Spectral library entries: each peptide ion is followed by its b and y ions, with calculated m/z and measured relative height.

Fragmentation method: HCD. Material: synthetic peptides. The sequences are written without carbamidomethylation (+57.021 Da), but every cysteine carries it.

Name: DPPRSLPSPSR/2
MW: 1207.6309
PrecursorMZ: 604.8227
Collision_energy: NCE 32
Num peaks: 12
175.119 14 y(1)+
213.087 1 b(2)+
359.204 2 y(3)+
450.257 12 y(8)++
498.783 10 y(9)++
543.289 7 y(5)+
547.309 999 y(10)++
656.373 2 y(6)+
666.357 1 b(6)+
743.405 9 y(7)+
850.442 2 b(8)+
1034.526 2 b(10)+

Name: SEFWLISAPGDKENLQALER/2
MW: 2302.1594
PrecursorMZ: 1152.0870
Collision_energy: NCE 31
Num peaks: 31
175.119 69 y(1)+
217.082 135 b(2)+
304.162 25 y(2)+
364.150 421 b(3)+
417.246 31 y(3)+
488.283 47 y(4)+
550.230 377 b(4)+
616.341 41 y(5)+
663.314 357 b(5)+
685.357 212 y(12)++
720.876 47 y(13)++
729.425 24 y(6)+
764.392 97 y(14)++
776.398 82 b(6)+
820.934 116 y(15)++
843.468 80 y(7)+
863.430 32 b(7)+
877.476 92 y(16)++
934.467 18 b(8)+
970.515 58 y(17)++
972.511 55 y(8)+
1044.050 43 y(18)++
1100.606 233 y(9)+
1215.633 31 y(10)+
1272.654 59 y(11)+
1369.707 999 y(12)+
1440.744 232 y(13)+
1460.706 5 b(13)+
1527.776 569 y(14)+
1640.860 217 y(15)+
1753.944 82 y(16)+

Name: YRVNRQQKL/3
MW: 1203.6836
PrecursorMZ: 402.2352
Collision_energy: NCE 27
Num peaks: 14
132.102 182 y(1)+
260.197 39 y(2)+
267.145 6 b(4)++
320.172 40 b(2)+
345.196 70 b(5)++
393.733 9 y(6)++
409.225 154 b(6)++
419.240 16 b(3)+
443.267 27 y(7)++
473.254 420 b(7)++
516.314 4 y(4)+
533.283 14 b(4)+
537.302 999 b(8)++
689.384 8 b(5)+

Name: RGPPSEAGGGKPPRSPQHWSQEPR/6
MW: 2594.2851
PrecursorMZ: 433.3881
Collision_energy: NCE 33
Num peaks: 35
156.095 10 b(3)++
175.119 72 y(1)+
204.621 7 b(4)++
214.130 999 b(2)+
248.137 12 b(5)++
272.172 509 y(2)+
311.183 260 b(3)+
401.214 71 y(3)+
470.225 47 y(7)++
495.267 38 b(5)+
502.252 33 y(12)+++
529.273 125 y(4)+
534.603 152 y(13)+++
577.301 20 y(14)+++
596.308 9 y(15)+++
615.315 30 y(16)+++
616.305 296 y(5)+
624.310 26 b(6)+
626.297 12 y(10)++
634.322 68 y(17)+++
658.001 73 y(18)+++
695.347 21 b(7)+
701.016 10 y(19)+++
704.347 17 y(11)++
730.026 12 y(20)+++
752.874 73 y(12)++
801.400 404 y(13)++
802.384 270 y(6)+
865.448 12 y(14)++
922.469 12 y(16)++
939.443 26 y(7)+
950.980 19 y(17)++
986.498 14 y(18)++
1164.554 6 y(9)+
1251.587 7 y(10)+